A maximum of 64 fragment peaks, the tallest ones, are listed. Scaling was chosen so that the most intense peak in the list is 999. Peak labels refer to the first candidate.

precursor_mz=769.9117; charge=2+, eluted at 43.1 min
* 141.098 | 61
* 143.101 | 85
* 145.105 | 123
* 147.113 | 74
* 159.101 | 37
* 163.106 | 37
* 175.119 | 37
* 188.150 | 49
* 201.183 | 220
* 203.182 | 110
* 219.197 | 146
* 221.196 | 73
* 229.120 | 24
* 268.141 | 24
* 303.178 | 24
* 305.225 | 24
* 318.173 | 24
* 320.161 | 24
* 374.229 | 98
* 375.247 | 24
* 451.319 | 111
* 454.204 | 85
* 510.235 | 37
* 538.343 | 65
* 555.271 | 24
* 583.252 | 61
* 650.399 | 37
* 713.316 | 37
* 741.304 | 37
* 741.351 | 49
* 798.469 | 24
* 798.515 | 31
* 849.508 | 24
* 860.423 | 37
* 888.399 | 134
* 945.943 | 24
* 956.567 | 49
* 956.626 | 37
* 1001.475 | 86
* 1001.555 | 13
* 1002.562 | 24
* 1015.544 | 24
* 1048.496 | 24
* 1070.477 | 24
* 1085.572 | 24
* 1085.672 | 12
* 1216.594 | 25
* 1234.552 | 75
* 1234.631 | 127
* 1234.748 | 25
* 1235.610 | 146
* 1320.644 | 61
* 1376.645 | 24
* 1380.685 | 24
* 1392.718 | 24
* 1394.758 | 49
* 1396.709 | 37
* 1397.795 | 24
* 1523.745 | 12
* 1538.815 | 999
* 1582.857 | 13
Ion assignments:
451.319: y1
454.204: b1
538.343: y2
583.252: b2
798.515: y4
888.399: b5
956.567: y6
1001.475: b6
1070.477: b7-H2O
1538.815: p
Proposed peptides:
#1 [iTRAQ8plex]-C[Methylthio]ESAFLSK[iTRAQ8plex] | 0.99
Matched intensity: 40%
Cleavages seen: 6 of 7
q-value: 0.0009
Protein match: Large ribosomal subunit protein eL24 (RPL24, P83731)
Protein positions: 36-43
Neutral mass: 1537.809 Da

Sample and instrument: The sample was prepared from Homo sapiens. Experimental condition: strain: Calu-3; material: cells. The sample was digested using trypsin. Which instrument? TripleTOF 5600.